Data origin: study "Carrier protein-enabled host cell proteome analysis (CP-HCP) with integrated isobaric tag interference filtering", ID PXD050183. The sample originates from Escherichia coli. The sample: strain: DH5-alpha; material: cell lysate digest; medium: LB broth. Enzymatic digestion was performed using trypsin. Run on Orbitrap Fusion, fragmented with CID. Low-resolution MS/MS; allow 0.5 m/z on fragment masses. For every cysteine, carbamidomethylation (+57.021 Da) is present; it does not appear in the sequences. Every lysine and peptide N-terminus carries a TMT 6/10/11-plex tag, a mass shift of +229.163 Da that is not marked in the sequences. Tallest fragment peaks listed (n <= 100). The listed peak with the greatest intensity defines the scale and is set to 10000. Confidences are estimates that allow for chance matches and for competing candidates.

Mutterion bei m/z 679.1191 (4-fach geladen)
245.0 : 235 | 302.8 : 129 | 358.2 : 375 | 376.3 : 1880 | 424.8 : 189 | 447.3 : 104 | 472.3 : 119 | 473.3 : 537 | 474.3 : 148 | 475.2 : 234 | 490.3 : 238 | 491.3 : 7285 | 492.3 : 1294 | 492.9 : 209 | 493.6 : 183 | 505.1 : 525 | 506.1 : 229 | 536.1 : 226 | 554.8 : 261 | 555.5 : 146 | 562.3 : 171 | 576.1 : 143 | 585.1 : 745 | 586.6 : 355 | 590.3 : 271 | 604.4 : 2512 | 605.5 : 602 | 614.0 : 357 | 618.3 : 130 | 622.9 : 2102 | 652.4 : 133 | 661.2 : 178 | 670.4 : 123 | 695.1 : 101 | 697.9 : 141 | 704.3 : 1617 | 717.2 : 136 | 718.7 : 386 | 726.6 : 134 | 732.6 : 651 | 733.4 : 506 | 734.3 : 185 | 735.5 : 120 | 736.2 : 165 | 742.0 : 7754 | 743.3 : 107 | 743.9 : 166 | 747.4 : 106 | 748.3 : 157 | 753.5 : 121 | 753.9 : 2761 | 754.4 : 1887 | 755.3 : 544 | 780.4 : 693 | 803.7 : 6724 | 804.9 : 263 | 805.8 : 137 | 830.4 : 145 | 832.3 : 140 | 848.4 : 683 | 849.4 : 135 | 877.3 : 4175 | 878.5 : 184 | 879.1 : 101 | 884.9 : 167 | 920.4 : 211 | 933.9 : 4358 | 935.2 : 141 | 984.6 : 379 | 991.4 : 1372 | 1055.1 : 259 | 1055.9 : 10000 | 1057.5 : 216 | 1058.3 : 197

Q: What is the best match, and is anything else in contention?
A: QDAIDAVEQHGIVFIDEIDK (firm, 99%)

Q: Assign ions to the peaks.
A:
376.3,y1
491.3,y2
604.4,y3
733.4,y4
848.4,y5
554.8,y7(2+)
753.9,b12(2+)
803.7,b13(2+)
877.3,b14(2+)
933.9,b15(2+)
991.4,b16(2+)
1055.9,b17(2+)
492.3,y2 M+1
605.5,y3 M+1
734.3,y4 M+1
849.4,y5 M+1

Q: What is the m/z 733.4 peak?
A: Peak at m/z 733.4, assigned y4: the last 4 residues (EIDK), charge 1+.

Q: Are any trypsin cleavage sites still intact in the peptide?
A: Missed sites: 0.

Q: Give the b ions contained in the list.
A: b12, b13, b14, b15, b16 and b17.

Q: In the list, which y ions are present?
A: y1, y2, y3, y4, y5 and y7.